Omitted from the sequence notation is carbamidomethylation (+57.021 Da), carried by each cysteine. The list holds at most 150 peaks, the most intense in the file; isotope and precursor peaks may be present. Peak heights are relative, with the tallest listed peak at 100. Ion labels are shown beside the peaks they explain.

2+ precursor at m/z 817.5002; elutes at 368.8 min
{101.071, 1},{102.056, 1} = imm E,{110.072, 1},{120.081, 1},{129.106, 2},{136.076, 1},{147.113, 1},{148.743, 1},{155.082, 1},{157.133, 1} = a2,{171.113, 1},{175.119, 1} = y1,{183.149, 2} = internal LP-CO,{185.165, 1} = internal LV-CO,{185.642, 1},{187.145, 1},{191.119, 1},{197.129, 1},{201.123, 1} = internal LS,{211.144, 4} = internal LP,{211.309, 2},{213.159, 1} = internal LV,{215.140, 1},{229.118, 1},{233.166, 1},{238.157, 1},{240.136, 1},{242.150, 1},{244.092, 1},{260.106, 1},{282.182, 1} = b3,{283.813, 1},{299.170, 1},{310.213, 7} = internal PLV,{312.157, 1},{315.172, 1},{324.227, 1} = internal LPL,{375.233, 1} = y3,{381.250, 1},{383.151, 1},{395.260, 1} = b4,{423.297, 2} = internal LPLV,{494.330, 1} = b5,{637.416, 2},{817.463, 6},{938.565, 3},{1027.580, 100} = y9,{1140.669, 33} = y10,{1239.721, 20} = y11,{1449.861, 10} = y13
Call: ALPLVLPLIAEELSR
Reliability: 0.90
PTMs: none | Theoretical neutral mass: 1632.9814 Da | Precursor error: +2.7 ppm | Bond coverage: 7 of 14 | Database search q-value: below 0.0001 | Precursor neutral mass: 1632.986 Da | Order not fixed by the main ion series: A1-L2, P7-E12, L13-S14

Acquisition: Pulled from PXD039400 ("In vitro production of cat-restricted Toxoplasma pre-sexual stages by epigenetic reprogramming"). The study's record names Homo sapiens and Toxoplasma gondii RH. Experimental condition: strain: RH AP2XII-1 mAID / AP2XI-2 mAID; material: infected human foreskin fibroblast cells; genotype: AP2XII-1 and AP2XI-2 conditional double knockdown (auxin-inducible degron); treatment: indole-3-acetic acid (AP2 depletion); time: 48 h; medium: DMEM with 10% fetal bovine serum. The protease here was trypsin. Acquisition instrument: Q Exactive HF.